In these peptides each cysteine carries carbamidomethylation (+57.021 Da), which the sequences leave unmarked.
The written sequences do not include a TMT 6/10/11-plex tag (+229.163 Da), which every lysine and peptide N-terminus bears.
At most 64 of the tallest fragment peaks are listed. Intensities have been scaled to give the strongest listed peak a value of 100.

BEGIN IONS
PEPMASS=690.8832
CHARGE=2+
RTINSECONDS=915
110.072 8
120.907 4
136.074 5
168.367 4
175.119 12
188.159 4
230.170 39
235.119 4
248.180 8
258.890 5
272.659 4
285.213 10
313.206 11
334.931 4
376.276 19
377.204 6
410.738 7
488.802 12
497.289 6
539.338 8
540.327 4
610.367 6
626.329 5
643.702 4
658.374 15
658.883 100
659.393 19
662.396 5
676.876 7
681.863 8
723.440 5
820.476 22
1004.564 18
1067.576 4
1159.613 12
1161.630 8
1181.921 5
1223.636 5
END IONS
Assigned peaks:
376.276 y1 +K
539.338 y2 +Y
820.476 y5 +PPS
410.738 y5(2+)
1004.564 y7 +PS
377.204 b1 +M[Oxidation]
497.289 b3-64
658.883 parent-64(2+)
136.074 imm(Y)
230.170 tag ion
Best candidate: M[Oxidation]PSPPSYK 0.98
Chemical formula: C57[13C]8H103N11[15N]2O17S; Precursor mass error: -0.4 ppm; Bond coverage: 4 of 7; Protein match: Transketolase (TKT, F1P1A5); Protein's organism: Gallus gallus; Precursor neutral mass: 1379.752 Da

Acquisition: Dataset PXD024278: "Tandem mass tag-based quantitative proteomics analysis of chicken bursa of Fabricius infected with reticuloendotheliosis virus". Source organism: Gallus gallus. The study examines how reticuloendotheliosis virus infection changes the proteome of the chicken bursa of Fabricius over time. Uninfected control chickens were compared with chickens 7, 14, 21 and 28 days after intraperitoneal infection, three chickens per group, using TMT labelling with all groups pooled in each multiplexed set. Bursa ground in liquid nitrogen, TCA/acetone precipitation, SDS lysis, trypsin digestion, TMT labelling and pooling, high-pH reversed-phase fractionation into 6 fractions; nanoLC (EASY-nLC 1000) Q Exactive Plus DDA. Proteins were cut into peptides with trypsin. Spectra from Q Exactive Plus, fragmentation method HCD.